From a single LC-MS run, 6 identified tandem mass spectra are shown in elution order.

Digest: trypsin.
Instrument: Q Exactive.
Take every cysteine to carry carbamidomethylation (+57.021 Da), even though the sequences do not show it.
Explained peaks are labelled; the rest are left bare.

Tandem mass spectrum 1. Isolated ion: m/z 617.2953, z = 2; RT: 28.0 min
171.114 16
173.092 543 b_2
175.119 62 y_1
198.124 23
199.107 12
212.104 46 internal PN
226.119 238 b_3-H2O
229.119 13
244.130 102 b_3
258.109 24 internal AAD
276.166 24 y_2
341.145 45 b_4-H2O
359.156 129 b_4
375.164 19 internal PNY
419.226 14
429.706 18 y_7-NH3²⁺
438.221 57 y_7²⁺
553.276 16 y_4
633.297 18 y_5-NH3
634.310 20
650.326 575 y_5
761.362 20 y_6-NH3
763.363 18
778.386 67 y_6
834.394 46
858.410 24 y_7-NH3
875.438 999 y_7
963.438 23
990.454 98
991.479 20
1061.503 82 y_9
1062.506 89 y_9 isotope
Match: TAADPQPNYTR (confidence 0.99)
Calculated mass: 1232.5786 Da | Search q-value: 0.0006

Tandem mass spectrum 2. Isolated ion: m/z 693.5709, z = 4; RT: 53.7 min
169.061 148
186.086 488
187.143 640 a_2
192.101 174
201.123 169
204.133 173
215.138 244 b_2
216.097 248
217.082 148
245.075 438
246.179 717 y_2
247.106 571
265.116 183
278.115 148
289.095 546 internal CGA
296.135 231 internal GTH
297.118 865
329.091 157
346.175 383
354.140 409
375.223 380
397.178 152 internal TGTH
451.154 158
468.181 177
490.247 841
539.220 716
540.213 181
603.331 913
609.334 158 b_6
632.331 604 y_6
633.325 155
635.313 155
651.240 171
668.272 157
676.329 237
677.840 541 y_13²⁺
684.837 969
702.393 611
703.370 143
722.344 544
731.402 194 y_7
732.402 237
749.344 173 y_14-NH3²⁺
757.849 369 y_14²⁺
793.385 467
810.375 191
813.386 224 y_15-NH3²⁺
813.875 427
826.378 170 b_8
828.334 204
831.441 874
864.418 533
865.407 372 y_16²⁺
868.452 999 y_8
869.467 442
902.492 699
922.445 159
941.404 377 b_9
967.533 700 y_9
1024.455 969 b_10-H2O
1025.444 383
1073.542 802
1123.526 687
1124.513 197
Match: LTGTHVGCDTSQCGACVVHVNGQSVK (confidence 0.90)
Calculated mass: 2770.2585 Da | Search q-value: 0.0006

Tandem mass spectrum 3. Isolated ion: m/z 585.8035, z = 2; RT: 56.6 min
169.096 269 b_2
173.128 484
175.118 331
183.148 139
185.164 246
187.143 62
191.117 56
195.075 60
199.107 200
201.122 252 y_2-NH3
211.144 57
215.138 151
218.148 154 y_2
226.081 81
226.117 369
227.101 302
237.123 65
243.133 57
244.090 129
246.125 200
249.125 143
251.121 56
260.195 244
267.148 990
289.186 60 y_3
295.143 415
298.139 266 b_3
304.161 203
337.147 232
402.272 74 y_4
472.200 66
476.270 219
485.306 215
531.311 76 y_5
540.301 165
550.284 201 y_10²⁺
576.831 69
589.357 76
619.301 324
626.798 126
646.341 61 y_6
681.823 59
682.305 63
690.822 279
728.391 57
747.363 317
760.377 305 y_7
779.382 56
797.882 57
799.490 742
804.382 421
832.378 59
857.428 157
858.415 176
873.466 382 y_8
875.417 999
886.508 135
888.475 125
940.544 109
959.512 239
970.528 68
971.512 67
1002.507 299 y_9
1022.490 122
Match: APEINDELAAK (confidence 0.99)
Calculated mass: 1169.5928 Da | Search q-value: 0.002

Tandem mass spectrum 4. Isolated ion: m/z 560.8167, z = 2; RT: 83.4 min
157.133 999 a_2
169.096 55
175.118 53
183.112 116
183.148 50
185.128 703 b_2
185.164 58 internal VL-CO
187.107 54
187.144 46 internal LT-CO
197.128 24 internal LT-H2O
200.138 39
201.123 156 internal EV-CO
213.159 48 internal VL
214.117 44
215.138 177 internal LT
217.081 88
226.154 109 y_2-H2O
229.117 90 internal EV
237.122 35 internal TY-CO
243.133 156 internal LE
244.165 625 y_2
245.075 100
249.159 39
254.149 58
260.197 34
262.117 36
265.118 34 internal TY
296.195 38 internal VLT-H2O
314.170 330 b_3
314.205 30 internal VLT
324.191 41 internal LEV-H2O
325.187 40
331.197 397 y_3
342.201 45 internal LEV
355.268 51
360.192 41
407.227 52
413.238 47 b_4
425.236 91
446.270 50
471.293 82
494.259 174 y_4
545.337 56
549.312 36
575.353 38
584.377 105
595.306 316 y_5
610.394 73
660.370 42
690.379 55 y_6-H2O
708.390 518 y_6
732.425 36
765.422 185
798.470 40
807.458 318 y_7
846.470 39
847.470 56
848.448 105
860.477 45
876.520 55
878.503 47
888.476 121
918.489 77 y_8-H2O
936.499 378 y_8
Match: ALEVLTYSPK (confidence 0.99)
Calculated mass: 1119.6176 Da | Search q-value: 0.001

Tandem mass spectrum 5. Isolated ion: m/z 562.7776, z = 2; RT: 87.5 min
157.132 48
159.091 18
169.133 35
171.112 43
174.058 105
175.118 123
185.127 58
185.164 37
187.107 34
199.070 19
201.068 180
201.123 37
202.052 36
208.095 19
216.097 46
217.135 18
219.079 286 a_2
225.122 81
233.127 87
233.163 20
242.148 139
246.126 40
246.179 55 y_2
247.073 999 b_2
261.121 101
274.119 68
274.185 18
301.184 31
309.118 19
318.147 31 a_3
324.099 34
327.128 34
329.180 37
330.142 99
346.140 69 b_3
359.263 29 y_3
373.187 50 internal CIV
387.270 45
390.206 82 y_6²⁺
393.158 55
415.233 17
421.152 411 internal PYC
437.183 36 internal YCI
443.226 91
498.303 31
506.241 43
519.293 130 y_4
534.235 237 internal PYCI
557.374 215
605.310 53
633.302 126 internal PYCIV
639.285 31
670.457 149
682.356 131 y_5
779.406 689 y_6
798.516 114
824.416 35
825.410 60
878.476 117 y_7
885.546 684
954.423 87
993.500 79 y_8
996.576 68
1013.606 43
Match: MDVPYCIVK (confidence 0.99)
Calculated mass: 1123.5406 Da | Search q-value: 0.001

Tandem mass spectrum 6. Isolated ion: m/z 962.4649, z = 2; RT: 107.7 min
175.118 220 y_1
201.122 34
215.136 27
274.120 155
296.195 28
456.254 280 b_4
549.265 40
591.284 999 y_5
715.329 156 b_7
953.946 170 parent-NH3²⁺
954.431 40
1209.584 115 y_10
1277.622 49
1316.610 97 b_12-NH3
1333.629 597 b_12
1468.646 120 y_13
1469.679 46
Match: RALDSGDYLLNDPFGDR (confidence 0.90)
Calculated mass: 1922.9123 Da | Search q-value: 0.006